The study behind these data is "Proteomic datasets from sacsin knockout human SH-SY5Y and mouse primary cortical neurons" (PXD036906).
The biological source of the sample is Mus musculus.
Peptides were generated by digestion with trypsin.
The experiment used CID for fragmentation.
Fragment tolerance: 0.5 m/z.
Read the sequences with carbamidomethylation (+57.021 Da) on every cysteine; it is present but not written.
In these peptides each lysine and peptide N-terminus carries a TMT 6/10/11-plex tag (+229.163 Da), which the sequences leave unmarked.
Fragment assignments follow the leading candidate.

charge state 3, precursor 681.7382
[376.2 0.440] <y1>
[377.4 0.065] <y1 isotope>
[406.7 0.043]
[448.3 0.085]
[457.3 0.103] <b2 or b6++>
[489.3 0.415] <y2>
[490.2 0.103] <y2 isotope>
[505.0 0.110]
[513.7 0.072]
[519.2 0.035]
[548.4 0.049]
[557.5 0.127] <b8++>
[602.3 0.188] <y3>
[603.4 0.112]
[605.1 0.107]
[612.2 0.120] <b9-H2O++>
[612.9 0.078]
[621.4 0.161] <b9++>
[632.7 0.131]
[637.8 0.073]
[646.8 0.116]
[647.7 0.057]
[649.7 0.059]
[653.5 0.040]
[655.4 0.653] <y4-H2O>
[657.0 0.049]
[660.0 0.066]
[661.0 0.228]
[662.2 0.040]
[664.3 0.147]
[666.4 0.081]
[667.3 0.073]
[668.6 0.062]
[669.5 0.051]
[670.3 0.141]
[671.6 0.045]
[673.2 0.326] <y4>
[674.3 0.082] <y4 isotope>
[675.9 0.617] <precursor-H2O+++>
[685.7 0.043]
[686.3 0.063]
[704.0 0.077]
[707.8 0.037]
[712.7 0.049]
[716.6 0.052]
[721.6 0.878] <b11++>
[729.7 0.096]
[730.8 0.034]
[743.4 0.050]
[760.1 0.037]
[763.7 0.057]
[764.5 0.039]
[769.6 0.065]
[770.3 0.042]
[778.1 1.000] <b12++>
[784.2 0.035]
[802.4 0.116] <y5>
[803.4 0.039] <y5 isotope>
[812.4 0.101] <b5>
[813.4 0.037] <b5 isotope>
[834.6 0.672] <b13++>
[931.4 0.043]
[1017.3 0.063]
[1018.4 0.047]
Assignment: NLAFHTLSQEALLK
Estimated confidence: 99%
Modified residues: only the fixed ones; Calculated monoisotopic mass: 2042.1930 Da; Precursor error: -0.1 ppm; Matched intensity: 67%; Bond coverage: 7 of 13; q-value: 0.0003; Protein's organism: Mus musculus; Observed mass: 2042.193 Da; Order taken from the database: N1-H5, T6-S8